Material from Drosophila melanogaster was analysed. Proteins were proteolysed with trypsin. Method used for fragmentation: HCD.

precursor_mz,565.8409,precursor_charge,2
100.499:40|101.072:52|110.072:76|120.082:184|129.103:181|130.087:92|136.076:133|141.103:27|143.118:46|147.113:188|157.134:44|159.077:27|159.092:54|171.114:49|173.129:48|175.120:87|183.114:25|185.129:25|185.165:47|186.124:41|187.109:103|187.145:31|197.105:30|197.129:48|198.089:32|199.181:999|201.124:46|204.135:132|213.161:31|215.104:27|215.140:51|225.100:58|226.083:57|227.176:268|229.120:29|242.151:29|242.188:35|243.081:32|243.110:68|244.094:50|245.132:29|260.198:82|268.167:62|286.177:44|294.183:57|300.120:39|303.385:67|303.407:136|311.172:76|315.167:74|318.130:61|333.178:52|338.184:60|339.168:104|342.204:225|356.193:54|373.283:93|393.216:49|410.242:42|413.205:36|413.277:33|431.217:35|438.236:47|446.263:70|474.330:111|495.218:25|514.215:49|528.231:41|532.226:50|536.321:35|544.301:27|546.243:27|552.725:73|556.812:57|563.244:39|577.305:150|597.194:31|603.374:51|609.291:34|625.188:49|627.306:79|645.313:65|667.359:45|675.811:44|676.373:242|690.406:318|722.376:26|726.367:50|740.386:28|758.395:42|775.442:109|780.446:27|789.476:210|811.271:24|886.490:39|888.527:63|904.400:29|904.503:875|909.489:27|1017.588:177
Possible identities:
1. LLDVSETLLK (99%)
Mods: none
Formula: C51H91N11O17
Monoisotopic mass: 1129.6594 Da
Error: +6.9 ppm
Intensity explained: 52%
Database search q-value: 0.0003
Protein: GH17623p (CG3364, Q7K332)
Protein positions: 160-169
Species: Drosophila melanogaster
Measured neutral mass: 1129.667 Da
Marked peaks: 147.113 = y1, 260.198 = y2, 373.283 = y3, 474.330 = y4, 603.374 = y5, 690.406 = y6, 789.476 = y7, 904.503 = y8, 1017.588 = y9, 227.176 = b2, 342.204 = b3, 758.395 = b7, 129.103 = y1-18, 130.087 = y1-17, 242.188 = y2-18, 886.490 = y8-18, 740.386 = b7-18, 199.181 = a2, 187.109 = VS internal, 187.145 = TL-28 internal, 197.129 = TL-18 internal, 201.124 = LD-28 internal, 215.104 = DV internal, 215.140 = TL internal, 229.120 = LD internal, 300.120 = SET-18 internal, 318.130 = SET internal, 431.217 = SETL internal